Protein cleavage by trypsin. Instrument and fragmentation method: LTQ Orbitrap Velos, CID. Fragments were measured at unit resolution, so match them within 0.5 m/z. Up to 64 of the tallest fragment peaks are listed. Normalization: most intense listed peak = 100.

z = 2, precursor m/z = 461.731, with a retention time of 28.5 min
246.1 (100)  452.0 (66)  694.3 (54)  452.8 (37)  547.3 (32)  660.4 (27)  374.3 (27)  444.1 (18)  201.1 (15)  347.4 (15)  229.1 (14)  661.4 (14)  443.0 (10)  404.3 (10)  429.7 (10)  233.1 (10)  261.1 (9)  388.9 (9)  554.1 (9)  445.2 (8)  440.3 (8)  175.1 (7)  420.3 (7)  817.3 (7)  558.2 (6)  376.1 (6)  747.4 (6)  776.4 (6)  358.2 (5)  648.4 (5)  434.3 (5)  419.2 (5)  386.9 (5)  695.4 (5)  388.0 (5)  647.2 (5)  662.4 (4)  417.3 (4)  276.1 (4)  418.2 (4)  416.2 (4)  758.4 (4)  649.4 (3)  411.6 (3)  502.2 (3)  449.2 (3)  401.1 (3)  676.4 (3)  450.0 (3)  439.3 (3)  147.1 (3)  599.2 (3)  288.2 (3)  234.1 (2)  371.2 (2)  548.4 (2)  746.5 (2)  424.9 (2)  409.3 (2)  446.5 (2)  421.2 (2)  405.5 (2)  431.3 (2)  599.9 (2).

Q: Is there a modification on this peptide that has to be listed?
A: Yes, this peptide carries oxidation on M3.

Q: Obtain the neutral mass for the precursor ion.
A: That works out to 921.447 Da: (m/z − 1.00728) × 2.

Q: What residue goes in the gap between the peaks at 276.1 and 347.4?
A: gap=71.3; residue=alanine (A); residue mass=71.0

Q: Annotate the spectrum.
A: y1 = 147.1; y2 = 276.1; y3 = 347.4; y5 = 547.3; y6 = 694.3; y7++ = 404.3; b2 = 229.1; b3 = 376.1; b6 = 647.2; b7 = 776.4; y6-H2O = 676.4; b3-H2O = 358.2; b5-H2O = 558.2; b7-H2O = 758.4; a2 = 201.1; y6 13C = 695.4

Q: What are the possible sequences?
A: DLM[Oxidation]SIAEK - secure, 99%

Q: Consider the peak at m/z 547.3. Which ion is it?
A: m/z 547.3, ion y5, the last 5 residues (SIAEK), charge 1+.

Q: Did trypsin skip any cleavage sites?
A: No site was missed.

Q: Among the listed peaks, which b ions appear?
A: b2, b3, b6 and b7.